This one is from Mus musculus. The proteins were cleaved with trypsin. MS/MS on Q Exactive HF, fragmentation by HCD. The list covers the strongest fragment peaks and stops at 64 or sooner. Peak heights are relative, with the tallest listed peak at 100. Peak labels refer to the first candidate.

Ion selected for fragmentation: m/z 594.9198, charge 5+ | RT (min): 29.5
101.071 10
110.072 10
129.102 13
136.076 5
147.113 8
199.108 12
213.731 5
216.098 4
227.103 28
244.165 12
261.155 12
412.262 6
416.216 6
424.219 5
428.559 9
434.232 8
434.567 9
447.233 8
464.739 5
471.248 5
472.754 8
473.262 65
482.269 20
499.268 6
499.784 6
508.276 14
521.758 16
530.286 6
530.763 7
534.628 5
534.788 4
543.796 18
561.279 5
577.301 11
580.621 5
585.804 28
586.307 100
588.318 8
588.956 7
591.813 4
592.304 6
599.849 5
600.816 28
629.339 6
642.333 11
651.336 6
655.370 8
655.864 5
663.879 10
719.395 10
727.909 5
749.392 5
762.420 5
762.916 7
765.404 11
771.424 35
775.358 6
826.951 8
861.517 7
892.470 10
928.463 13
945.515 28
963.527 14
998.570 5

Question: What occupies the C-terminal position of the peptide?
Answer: It is lysine (K).

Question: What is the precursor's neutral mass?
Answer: 2969.563 Da, found by subtracting 1.00728 from the m/z and multiplying the difference by 5.

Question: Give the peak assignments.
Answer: 147.113 = y(1) +K | 861.517 = y(8) | 998.570 = y(9) +H | 599.849 = y(11)++ +SI | 663.879 = y(12)++ +Q | 727.909 = y(13)++ +Q | 771.424 = y(14)++ +S | 416.216 = b(7)++ | 472.754 = b(8)++ +L | 508.276 = b(9)++ +A | 543.796 = b(10)++ +A | 600.816 = b(11)++ +N | 651.336 = b(12)++ +T | 434.567 = b(12)+++ | 129.102 = y(1)-H2O | 655.370 = y(12)-NH3++ | 719.395 = y(13)-NH3++ | 762.420 = y(14)-H2O++ | 762.916 = y(14)-NH3++ | 499.268 = b(9)-H2O++ | 534.788 = b(10)-H2O++ | 591.813 = b(11)-H2O++ | 592.304 = b(11)-NH3++ | 642.333 = b(12)-H2O++ | 101.071 = immonium Q | 110.072 = immonium H

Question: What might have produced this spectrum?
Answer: EVHRHTALAANTQSQQSIHTTTLARAK (0.99)

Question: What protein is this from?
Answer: WD repeat-containing protein 7 (Wdr7, Q920I9), residues 1276 to 1302.

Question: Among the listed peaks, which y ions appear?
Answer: y1, y8, y9, y11, y12, y13 and y14.

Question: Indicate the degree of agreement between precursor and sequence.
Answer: m/z (calc) = 594.9181; error = +2.8 ppm.